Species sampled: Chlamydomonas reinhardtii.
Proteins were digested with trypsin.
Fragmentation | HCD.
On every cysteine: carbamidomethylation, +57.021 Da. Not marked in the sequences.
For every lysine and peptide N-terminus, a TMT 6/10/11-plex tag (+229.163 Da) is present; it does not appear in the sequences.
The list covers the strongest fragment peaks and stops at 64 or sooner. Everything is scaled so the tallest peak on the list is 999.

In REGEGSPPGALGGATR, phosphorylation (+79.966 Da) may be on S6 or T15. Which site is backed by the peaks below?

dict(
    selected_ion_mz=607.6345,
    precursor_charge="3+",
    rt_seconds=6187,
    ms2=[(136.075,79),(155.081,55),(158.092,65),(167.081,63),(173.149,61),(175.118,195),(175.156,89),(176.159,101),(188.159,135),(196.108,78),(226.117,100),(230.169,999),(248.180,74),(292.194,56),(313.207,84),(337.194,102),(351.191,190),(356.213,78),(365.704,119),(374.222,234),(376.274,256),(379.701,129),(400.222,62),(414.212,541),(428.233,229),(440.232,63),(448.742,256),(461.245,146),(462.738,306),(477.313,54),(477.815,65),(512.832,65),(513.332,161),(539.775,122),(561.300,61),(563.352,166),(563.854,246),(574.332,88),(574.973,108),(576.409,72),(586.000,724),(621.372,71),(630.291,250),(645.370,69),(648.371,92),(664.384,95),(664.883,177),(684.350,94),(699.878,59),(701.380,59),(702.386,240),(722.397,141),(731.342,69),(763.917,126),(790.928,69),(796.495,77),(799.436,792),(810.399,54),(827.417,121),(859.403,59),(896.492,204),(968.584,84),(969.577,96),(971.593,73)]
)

S6 fits y8 at 702.386, y9 at 799.436 and y10 at 896.492; the alternative, T15, fails to. REGEGS[Phospho]PPGALGGATR, modified at S6.

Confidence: near certain, 99%
Peak assignments: {"158.092": "y1-NH3", "175.118": "y1", "226.117": "int(PGA)", "230.169": "whole tag", "351.191": "b4++", "379.701": "b5++", "400.222": "y9++", "414.212": "b6-H3PO4++", "440.232": "y10-NH3++", "461.245": "y5", "462.738": "b7-H3PO4++", "539.775": "b9-H3PO4++", "574.332": "y6", "574.973": "precursor-H3PO4+++", "645.370": "y7", "684.350": "b4-NH3", "701.380": "b4", "702.386": "y8", "799.436": "y9", "827.417": "b6-H3PO4", "896.492": "y10"}